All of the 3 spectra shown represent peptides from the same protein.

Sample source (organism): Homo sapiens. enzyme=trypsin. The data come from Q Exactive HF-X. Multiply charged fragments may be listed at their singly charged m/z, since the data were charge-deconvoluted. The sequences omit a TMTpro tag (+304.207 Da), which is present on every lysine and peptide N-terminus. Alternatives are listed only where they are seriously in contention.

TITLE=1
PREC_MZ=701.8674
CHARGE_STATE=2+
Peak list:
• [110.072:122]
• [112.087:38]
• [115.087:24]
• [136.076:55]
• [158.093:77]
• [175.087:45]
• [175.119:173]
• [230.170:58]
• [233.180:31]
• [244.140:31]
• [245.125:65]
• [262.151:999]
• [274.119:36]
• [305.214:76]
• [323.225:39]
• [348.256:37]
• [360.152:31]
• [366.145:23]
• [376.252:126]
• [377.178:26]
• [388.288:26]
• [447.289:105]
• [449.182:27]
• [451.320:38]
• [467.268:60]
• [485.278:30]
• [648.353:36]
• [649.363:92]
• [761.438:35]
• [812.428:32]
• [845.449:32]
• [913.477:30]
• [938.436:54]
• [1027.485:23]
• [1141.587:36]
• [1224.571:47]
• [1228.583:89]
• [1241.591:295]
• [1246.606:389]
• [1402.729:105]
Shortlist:
1. AAW[Oxidation]YTIDSR (fairly confident, 90%)
Annotated peaks: 112.087 is imm R-NH3, 136.076 is imm Y, 158.093 is y1-NH3, 175.119 is y1, 244.140 is y2-H2O, 245.125 is y2-NH3, 262.151 is y2, 274.119 is int(AW[Oxidation]), 305.214 is cleaved tag, 348.256 is a1, 360.152 is y3-NH3, 366.145 is int(W[Oxidation]Y), 376.252 is b1, 377.178 is y3, 447.289 is b2, 649.363 is b3, 812.428 is b4, 913.477 is b5, 938.436 is y7-H2O, 1027.485 is y8, 1141.587 is b7, 1402.729 is precursor

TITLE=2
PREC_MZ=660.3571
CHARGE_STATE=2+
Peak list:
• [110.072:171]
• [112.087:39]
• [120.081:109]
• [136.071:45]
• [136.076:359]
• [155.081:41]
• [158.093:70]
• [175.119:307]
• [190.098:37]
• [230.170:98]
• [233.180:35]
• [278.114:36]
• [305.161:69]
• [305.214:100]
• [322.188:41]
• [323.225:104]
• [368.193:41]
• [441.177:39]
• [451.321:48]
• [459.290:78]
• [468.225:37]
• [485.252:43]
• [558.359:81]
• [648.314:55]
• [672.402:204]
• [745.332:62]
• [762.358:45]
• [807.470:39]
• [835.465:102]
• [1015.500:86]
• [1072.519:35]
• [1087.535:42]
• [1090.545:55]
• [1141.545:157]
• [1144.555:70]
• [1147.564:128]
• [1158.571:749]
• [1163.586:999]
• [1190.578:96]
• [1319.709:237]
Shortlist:
1. PGVNYYFR (confident, 99%)
Annotated peaks: 112.087 is imm R-NH3, 120.081 is imm F, 136.076 is imm Y, 158.093 is y1-NH3, 175.119 is y1, 305.161 is y2-NH3, 305.214 is cleaved tag, 322.188 is y2, 441.177 is int(NYY), 459.290 is b2, 468.225 is y3-NH3, 485.252 is y3, 558.359 is b3, 648.314 is y4, 672.402 is b4, 745.332 is y5-NH3, 762.358 is y5, 807.470 is a5, 835.465 is b5, 1319.709 is precursor

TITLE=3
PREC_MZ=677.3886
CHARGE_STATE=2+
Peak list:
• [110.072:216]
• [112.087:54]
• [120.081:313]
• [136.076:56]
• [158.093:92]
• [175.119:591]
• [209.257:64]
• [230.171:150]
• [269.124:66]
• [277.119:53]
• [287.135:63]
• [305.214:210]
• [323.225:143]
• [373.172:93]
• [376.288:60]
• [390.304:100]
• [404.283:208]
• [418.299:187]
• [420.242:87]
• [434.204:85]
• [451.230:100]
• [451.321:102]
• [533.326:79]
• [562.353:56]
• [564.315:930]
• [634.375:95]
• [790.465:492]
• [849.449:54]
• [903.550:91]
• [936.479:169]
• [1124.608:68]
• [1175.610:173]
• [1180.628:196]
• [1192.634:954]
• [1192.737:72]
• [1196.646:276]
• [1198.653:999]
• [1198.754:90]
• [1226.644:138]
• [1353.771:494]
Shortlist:
1. ISGLDIFER (confident, 99%)
Annotated peaks: 112.087 is imm R-NH3, 120.081 is imm F, 158.093 is y1-NH3, 175.119 is y1, 287.135 is y2-NH3, 305.214 is cleaved tag, 373.172 is int(SGLD), 390.304 is a1, 418.299 is b1, 434.204 is y3-NH3, 451.230 is y3, 562.353 is b3, 564.315 is y4, 790.465 is b5, 849.449 is y7, 903.550 is b6, 936.479 is y8, 1353.771 is precursor

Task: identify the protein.
Titin (TTN, Q8WZ42).